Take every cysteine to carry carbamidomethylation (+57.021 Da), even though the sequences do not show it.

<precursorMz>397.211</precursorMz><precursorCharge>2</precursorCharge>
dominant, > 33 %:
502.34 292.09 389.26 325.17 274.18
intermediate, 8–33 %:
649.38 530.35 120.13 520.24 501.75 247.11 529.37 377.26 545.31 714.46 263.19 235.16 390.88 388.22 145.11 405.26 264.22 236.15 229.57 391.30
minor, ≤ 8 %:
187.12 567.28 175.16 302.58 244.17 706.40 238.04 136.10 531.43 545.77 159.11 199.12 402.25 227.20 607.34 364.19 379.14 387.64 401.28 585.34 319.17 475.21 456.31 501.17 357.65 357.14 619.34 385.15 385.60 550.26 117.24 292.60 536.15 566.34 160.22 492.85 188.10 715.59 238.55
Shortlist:
* SGFIDVR, 99%
PTMs: none; Formula: C35H56N10O11; Monoisotopic mass: 792.4130 Da; Explained intensity: 62%; Cleavages seen: 6 of 6; Organism: Prymnesium parvum; Precursor neutral mass: 792.407 Da
Fragment ions: {"175.16": "y1", "274.18": "y2", "389.26": "y3", "502.34": "y4", "649.38": "y5", "325.17": "y5^2", "706.40": "y6", "145.11": "b2", "292.09": "b3", "405.26": "b4", "520.24": "b5", "619.34": "b6", "377.26": "a4", "388.22": "precursor-18^2", "120.13": "imm(F)"}

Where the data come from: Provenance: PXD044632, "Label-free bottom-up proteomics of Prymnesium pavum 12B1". Material from Prymnesium parvum was analysed. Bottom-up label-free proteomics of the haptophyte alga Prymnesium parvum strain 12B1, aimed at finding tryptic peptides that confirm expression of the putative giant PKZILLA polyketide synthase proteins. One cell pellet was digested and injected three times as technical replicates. The sample: strain: 12B1; material: lyophilized cell pellet; extract: tryptic peptides (urea/SDS lysate). Digestion: trypsin. The mass spectrometer used was Orbitrap Fusion, with CID as the fragmentation method. MS2 resolution: low (0.5 m/z tolerance).